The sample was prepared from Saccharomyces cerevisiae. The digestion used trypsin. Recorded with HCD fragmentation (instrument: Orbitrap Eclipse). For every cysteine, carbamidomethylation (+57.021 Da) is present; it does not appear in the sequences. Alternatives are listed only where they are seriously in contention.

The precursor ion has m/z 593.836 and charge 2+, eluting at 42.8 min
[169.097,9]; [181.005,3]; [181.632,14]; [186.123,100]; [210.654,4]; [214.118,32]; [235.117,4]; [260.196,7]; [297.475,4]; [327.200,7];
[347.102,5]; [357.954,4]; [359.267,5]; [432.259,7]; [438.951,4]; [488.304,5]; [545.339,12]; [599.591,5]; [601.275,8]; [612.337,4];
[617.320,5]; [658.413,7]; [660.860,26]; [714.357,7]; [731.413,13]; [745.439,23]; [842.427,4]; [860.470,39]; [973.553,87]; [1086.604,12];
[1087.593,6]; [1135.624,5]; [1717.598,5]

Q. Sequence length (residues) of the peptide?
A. Peptide length = 11 residues.

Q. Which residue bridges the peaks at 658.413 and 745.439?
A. It works out to 87.026, which fits serine (S) (residue mass 87.032).

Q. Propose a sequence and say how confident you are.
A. {"NVLDSGIEVIK": "firm"}

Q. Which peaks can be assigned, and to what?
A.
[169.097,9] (n/a); [181.005,3] (n/a); [181.632,14] (n/a); [186.123,100] (a2); [210.654,4] (n/a); [214.118,32] (b2); [235.117,4] (n/a); [260.196,7] (y2); [297.475,4] (n/a); [327.200,7] (b3);
[347.102,5] (n/a); [357.954,4] (n/a); [359.267,5] (y3); [432.259,7] (n/a); [438.951,4] (n/a); [488.304,5] (y4); [545.339,12] (n/a); [599.591,5] (n/a); [601.275,8] (n/a); [612.337,4] (n/a);
[617.320,5] (n/a); [658.413,7] (y6); [660.860,26] (n/a); [714.357,7] (n/a); [731.413,13] (n/a); [745.439,23] (y7); [842.427,4] (n/a); [860.470,39] (y8); [973.553,87] (y9); [1086.604,12] (n/a);
[1087.593,6] (n/a); [1135.624,5] (n/a); [1717.598,5] (n/a)

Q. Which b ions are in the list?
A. b2 and b3.

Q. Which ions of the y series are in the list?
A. y2, y3, y4, y6, y7, y8 and y9.

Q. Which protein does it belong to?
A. Apoptosis-inducing factor 1 (AIF1, P52923), residues 67 to 77.

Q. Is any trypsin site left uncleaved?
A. No.